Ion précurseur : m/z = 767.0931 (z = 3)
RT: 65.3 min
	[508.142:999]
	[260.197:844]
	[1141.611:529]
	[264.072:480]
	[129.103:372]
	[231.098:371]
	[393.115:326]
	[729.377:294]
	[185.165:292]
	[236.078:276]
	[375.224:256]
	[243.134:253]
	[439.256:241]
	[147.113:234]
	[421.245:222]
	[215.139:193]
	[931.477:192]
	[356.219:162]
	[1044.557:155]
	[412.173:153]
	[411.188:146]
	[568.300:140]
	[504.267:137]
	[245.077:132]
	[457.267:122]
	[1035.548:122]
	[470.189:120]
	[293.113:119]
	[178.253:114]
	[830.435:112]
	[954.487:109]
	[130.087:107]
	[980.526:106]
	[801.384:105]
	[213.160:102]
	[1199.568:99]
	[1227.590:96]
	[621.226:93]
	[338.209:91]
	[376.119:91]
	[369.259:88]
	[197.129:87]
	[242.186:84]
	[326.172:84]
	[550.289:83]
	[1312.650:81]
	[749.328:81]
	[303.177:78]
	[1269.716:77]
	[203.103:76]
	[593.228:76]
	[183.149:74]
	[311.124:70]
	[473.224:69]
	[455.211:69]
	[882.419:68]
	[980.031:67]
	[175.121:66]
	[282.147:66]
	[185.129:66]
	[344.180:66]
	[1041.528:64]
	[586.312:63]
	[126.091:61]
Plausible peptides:
1. VLQEK[Acetyl]YNLKPITTPEQDLK | probable
Mods: acetylation on K5; Chemical formula: C104H171N25O33; Precursor mass error: +4.5 ppm; Matched intensity: 38%; Cleavages seen: 11 of 18; From protein: Hydroxylamine reductase (hcp, Q2RM63); Organism: Moorella thermoacetica
Peak labels: 147.11 y1; 260.20 y2; 375.22 y3; 729.38 y6; 830.44 y7; 931.48 y8; 1044.56 y9; 1141.61 y10; 1269.72 y11; 980.03 y16²⁺; 213.16 b2; 129.10 y1-H2O; 130.09 y1-NH3; 242.19 y2-H2O; 1035.55 y17-NH3²⁺; 185.17 a2; 470.19 int. PEQD; 126.09 imm K(ac)-NH3; 980.53 y16²⁺ iso1

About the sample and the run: The sample was obtained from Moorella thermoacetica ATCC 39073. The sample: strain: ATCC 39073. Enzymatic digestion was performed using trypsin. Fragmentation: HCD; instrument: Orbitrap Fusion Lumos.